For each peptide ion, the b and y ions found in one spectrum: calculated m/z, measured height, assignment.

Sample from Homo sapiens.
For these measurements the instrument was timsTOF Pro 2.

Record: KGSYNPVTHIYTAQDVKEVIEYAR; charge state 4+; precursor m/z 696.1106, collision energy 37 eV
409.219 256 y3
436.219 329 b4
440.232 366 y7^2
492.749 542 b9^2
504.280 591 y8^2
538.262 414 y4
549.291 560 b10^2
550.262 597 b5
553.814 658 y9^2
611.327 676 y10^2
630.822 792 b11^2
647.315 481 b6
651.346 676 y5
681.346 999 b12^2
710.875 719 y12^2
716.865 426 b13^2
746.383 323 b7
750.414 975 y6
761.399 603 y13^2
780.894 639 b14^2
838.407 414 b15^2
842.931 548 y14^2
847.431 414 b8
879.457 566 y7
887.942 487 b16^2
899.473 719 y15^2
984.490 274 b9
1007.552 286 y8
1016.510 213 b18^2
1018.526 652 y17^2
1066.045 378 b19^2
1068.060 420 y18^2
1097.574 116 b10
1221.647 329 y10
1361.685 268 b12
1420.743 61 y12
1560.781 140 b14
1675.807 219 b15
1684.854 67 y14

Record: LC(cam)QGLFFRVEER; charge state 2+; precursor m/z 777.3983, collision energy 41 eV
304.162 827 y2
459.202 626 b4
532.273 737 y4
572.286 494 b5
719.354 999 b6
982.510 585 y7
1152.616 101 y9
1250.635 484 b10
1379.678 565 b11

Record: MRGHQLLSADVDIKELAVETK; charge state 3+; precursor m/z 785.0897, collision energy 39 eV
248.160 237 y2
362.190 486 b6^2
377.203 326 y3
459.269 397 y8^2
462.248 375 b8^2
476.271 414 y4
482.229 541 b4
515.811 646 y9^2
547.309 370 y5
555.280 536 b10^2
573.324 337 y10^2
604.814 536 b11^2
610.288 386 b5
622.858 353 y11^2
660.393 276 y6
662.327 591 b12^2
718.869 999 b13^2
789.435 116 y7
815.949 320 y15^2
836.456 182 b7
872.491 430 y16^2
903.980 420 b16^2
917.530 381 y8
923.488 304 b8
939.499 254 b17^2
994.525 458 b9
1030.614 447 y9
1053.554 635 b19^2
1104.078 121 b20^2
1109.552 254 b10
1111.611 375 y20^2
1145.641 315 y10
1208.620 232 b11
1244.710 276 y11
1323.647 204 b12
1436.731 193 b13

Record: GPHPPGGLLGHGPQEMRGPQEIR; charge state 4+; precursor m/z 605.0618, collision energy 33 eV
292.140 302 b3
600.289 631 b7
670.841 528 y11^2
699.351 415 y12^2
699.378 584 y6
713.373 716 b8
716.360 877 b15^2
796.392 999 y14^2
883.478 716 b10
909.476 575 y16^2
966.497 519 y18^2
1015.023 528 y19^2

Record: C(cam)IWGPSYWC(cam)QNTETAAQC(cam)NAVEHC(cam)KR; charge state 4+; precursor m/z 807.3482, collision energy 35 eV
274.122 313 b2
460.201 605 b3
463.245 523 y3
517.223 999 b4
587.266 788 y9^2
600.303 149 y4
614.276 306 b5
651.296 129 y10^2
686.814 768 y11^2
701.308 469 b6
722.333 401 y12^2
729.346 285 y5
772.856 564 y13^2
828.414 265 y6
837.378 578 y14^2
864.371 347 b7
887.902 849 y15^2
899.452 285 y7
944.923 713 y16^2
1008.952 591 y17^2
1013.495 272 y8
1050.450 605 b8
1088.968 381 y18^2
1173.525 516 y9
1182.007 584 y19^2
1210.481 374 b9
1301.584 659 y10
1338.539 367 b10
1553.630 272 b12

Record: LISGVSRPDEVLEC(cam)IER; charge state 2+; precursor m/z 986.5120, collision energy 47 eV
577.276 237 y4
918.471 762 y7
925.510 300 b9
1047.514 837 y8
1259.594 999 y10

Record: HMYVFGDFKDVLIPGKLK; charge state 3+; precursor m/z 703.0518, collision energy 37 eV
269.107 938 b2
388.292 233 y3
432.170 576 b3
445.313 484 y4
531.238 355 b4
542.366 919 y5
555.866 398 y10^2
620.776 932 b10^2
629.400 588 y11^2
655.450 999 y6
670.311 319 b11^2
678.307 300 b5
726.853 809 b12^2
735.328 215 b6
768.534 515 y7
783.395 650 b13^2
788.958 496 y14^2
831.921 319 b14^2
838.493 251 y15^2
850.355 638 b7
860.432 417 b15^2
867.603 300 y8
920.024 417 y16^2
981.021 478 b17^2
982.630 319 y9
985.545 423 y17^2
997.424 441 b8
1110.724 233 y10
1240.546 61 b10
1257.793 441 y11

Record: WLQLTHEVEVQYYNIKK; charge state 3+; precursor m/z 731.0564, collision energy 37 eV
300.171 449 b2
388.292 482 y3
390.214 204 b6^2
428.229 578 b3
454.735 476 b7^2
502.335 428 y4
528.298 619 y8^2
541.313 734 b4
568.790 489 b9^2
618.325 829 b10^2
642.353 517 y10^2
665.398 999 y5
682.354 353 b11^2
775.404 829 y12^2
779.420 449 b6
825.928 435 y13^2
828.461 326 y6
882.470 870 y14^2
908.462 455 b7
946.499 564 y15^2
956.520 380 y7
1003.041 571 y16^2
1007.531 537 b8
1055.588 340 y8
1136.573 353 b9
1184.631 299 y9
1235.642 380 b10
1283.699 238 y10
1363.700 258 b11
1412.742 279 y11

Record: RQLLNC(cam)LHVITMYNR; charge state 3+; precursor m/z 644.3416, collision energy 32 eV
518.279 438 b8^2
583.266 198 y4
625.378 182 b5
684.313 726 y5
785.409 685 b6
797.397 74 y6
823.929 669 y13^2
878.953 933 b14^2
896.466 999 y7
898.493 512 b7
1033.525 528 y8

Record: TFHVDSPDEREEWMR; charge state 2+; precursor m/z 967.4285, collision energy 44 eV
386.182 999 b3
600.278 966 b5
899.389 478 b8
906.425 586 y6
1035.468 489 y7
1313.576 510 b11
1334.579 434 y10

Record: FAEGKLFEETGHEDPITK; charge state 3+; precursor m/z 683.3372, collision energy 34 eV
348.155 529 b3
361.245 411 y3
405.177 66 b4
420.217 536 y7^2
448.727 558 y8^2
458.297 573 y4
499.251 595 y9^2
533.272 448 b5
573.324 264 y5
576.782 580 b10^2
628.294 529 y11^2
646.356 463 b6
673.822 419 b12^2
738.344 66 b13^2
758.370 859 y13^2
793.424 345 b7
795.857 999 b14^2
839.426 66 y7
844.384 742 b15^2
850.928 691 y15^2
896.447 404 y8
900.926 132 b16^2
915.449 514 y16^2
950.968 404 y17^2
951.449 566 b17^2
997.495 492 y9
1051.510 228 b9
1152.557 345 b10
1209.579 397 b11
1515.733 73 y13

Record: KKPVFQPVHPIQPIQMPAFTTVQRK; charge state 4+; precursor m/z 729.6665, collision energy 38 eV
440.256 542 y7^2
453.318 413 b4
524.301 376 y9^2
531.316 537 b9^2
589.821 530 y10^2
631.389 481 y5
653.850 462 y11^2
700.414 574 b12^2
728.445 432 b6
732.436 438 y6
758.919 999 y13^2
805.482 314 b14^2
822.948 247 y14^2
825.498 321 b7
869.512 561 b15^2
879.490 142 y15^2
879.505 407 y7
928.017 555 y16^2
935.032 364 b16^2
950.542 438 y8
1019.077 475 b18^2
1047.595 401 y9
1061.625 55 b9
1094.607 524 y19^2
1178.635 382 y10
1232.170 413 y21^2
1281.704 395 y22^2
1306.694 376 y11

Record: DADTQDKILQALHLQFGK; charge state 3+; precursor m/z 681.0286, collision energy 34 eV
302.098 439 b3
365.206 179 y6^2
387.667 552 b7^2
403.146 609 b4
457.266 634 y8^2
479.261 650 y4
500.751 650 b9^2
521.296 495 y9^2
531.205 625 b5
577.838 609 y10^2
592.345 81 y5
600.299 779 b11^2
634.380 479 y11^2
646.232 333 b6
698.427 788 y12^2
725.370 723 b13^2
729.404 634 y6
774.326 455 b7
781.912 357 b14^2
819.970 755 y14^2
845.942 731 b15^2
870.494 999 y15^2
887.411 495 b8
913.525 544 y8
919.476 577 b16^2
963.526 414 y17^2
1000.495 219 b9
1041.584 154 y9
1154.668 625 y10
1199.590 235 b11
1312.674 284 b12

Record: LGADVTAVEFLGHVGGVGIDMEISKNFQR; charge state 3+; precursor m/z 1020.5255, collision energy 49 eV
357.177 534 b4
456.245 465 b5
511.275 836 y8^2
557.293 534 b6
628.330 715 b7
692.384 534 y5
779.416 620 y6
811.930 534 b17^2
875.451 698 y16^2
892.500 336 y7
954.497 456 b20^2
1003.509 207 b10
1021.543 879 y8
1116.594 379 b11
1152.583 172 y9
1167.089 155 y21^2
1216.623 646 y22^2
1252.142 999 y23^2
1302.666 836 y24^2
1310.674 715 b13
1445.232 551 y27^2